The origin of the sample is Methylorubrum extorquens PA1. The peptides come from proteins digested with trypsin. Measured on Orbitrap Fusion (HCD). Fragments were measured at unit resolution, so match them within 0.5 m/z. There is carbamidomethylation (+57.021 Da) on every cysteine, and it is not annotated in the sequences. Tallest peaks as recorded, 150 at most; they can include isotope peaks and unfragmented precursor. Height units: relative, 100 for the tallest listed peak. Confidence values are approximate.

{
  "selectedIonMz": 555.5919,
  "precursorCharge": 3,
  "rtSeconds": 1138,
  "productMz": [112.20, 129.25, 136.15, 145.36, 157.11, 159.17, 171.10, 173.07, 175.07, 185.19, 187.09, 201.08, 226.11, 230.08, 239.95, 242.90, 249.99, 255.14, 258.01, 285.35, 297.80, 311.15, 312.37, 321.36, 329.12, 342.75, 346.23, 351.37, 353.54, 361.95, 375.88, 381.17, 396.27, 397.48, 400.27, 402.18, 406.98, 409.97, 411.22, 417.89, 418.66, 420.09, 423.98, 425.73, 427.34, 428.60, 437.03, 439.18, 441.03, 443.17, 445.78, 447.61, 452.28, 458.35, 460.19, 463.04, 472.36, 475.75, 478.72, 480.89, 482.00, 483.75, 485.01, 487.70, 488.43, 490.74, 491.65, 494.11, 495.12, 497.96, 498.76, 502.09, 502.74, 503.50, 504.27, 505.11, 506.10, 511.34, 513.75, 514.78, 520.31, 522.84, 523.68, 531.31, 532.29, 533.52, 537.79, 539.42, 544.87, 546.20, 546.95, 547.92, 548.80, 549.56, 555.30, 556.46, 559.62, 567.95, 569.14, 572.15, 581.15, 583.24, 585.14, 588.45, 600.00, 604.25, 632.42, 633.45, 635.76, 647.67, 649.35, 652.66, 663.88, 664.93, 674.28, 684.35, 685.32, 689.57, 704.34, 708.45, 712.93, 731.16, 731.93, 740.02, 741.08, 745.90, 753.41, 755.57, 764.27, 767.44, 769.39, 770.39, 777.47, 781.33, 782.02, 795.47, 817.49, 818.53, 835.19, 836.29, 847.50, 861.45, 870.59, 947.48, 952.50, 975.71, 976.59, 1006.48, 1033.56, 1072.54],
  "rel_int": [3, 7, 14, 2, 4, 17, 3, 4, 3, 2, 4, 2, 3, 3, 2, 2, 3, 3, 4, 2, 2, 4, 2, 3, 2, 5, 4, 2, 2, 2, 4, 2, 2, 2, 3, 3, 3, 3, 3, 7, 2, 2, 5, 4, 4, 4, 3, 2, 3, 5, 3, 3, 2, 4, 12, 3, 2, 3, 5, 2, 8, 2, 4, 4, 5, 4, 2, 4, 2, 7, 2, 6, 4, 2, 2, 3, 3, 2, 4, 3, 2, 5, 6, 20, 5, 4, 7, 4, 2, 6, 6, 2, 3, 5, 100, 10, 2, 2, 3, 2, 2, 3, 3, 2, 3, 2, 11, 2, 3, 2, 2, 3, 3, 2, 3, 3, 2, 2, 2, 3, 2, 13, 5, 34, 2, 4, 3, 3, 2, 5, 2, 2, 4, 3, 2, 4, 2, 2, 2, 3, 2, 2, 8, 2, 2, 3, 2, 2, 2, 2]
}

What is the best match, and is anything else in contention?
SVPREDADYTANGNR
Posterior probability: 0.99

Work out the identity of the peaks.
y13²⁺ at 740.02, y5 at 531.31, a2 at 159.17, imm Y at 136.15, y4 at 460.19, y6 at 632.42, b8 at 870.59, b6²⁺ at 342.75, y5+i at 532.29, y3 at 346.23, b2 at 187.09, b14²⁺ at 745.90, y7 at 795.47, y1 at 175.07, b6 at 684.35, y10²⁺ at 548.80, b7 at 755.57, y6+i at 633.45, b9 at 1033.56

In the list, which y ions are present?
y1, y3, y4, y5, y6, y7, y10 and y13.

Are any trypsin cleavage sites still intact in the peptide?
Missed cleavages: 1; C-terminal to R4.

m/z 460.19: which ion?
m/z 460.19 = y4; the last 4 residues (NGNR), charge 1+.